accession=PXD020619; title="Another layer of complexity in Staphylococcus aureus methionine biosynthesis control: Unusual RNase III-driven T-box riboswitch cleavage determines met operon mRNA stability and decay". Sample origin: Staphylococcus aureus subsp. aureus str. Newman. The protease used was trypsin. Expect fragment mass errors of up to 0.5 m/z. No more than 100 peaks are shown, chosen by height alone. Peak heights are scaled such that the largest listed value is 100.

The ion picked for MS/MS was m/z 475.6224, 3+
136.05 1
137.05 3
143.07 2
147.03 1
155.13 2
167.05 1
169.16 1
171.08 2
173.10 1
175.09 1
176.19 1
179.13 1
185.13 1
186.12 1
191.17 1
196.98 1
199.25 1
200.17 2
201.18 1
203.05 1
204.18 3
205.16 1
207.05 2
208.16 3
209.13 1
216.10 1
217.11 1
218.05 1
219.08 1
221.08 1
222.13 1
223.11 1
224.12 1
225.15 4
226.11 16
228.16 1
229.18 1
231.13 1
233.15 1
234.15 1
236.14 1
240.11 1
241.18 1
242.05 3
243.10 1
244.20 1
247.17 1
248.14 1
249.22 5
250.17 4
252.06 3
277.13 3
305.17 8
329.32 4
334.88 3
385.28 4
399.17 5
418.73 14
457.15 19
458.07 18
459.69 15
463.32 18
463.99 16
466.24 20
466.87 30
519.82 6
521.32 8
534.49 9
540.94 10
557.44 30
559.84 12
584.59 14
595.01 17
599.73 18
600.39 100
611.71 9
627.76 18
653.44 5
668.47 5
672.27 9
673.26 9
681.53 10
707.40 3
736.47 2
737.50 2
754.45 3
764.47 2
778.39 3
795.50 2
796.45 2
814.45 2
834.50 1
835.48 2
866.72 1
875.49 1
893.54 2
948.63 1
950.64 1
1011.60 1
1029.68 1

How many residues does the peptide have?
Peptide length = 14 residues.

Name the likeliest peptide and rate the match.
AVK[Label:13C(6)15N(2)]EATGLGLK[Label:13C(6)15N(2)]DAK[Label:13C(6)15N(2)]
Probability: 0.98

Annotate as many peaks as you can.
137.05 [y1-H2O+]; 171.08 [b2+]; 208.16 [y2-H2O+]; 226.11 [y2+]; 459.69 [y9++]; 466.24 [b10-NH3++ or b10-H2O++]; 559.84 [y11++]; 600.39 [b12++]; 627.76 [y12++]; 668.47 [y13-H2O++]; 778.39 [b8+]; 835.48 [b9+]